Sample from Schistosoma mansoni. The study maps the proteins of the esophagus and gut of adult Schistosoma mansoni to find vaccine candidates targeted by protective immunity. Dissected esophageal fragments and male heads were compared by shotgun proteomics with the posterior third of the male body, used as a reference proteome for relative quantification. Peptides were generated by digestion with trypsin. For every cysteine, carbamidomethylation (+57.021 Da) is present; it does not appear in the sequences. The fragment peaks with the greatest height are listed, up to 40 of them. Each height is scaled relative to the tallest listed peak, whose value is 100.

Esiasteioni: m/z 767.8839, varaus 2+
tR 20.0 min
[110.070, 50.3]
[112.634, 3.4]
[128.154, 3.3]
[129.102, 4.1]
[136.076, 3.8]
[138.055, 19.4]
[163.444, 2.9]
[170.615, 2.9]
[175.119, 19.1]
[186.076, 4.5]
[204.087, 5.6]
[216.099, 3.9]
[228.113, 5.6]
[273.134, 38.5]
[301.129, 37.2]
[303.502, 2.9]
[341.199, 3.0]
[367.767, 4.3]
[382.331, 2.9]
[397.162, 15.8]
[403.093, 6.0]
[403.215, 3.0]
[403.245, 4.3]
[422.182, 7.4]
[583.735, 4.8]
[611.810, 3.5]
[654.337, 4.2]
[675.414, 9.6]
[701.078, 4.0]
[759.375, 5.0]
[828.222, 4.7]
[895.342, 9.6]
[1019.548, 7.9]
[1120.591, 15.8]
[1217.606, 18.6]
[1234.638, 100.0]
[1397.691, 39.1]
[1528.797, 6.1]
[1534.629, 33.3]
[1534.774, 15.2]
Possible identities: {"HYNTNTETGLTKR": "99%"}
Mods: none
Mass error: -0.2 ppm
Matched intensity: 68%
Backbone bonds with an ion: 6 of 12
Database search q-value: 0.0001
From protein: Calcium-transporting ATPase (SMA1, Q27779)
Protein positions: 16-28
Species: Schistosoma mansoni
Residues the ladder does not order: N5-E7, T8-K12
Marked peaks: 1234.638 is y11, 110.070 is imm(H), 1397.691 is y12, 273.134 is a2, 301.129 is b2, 175.119 is y1, 1217.606 is y11-NH3, 397.162 is b3-H2O, 1120.591 is y10, 675.414 is y6, 1019.548 is y9, 759.375 is p-NH3++, 216.099 is int. NT, 136.076 is imm(Y)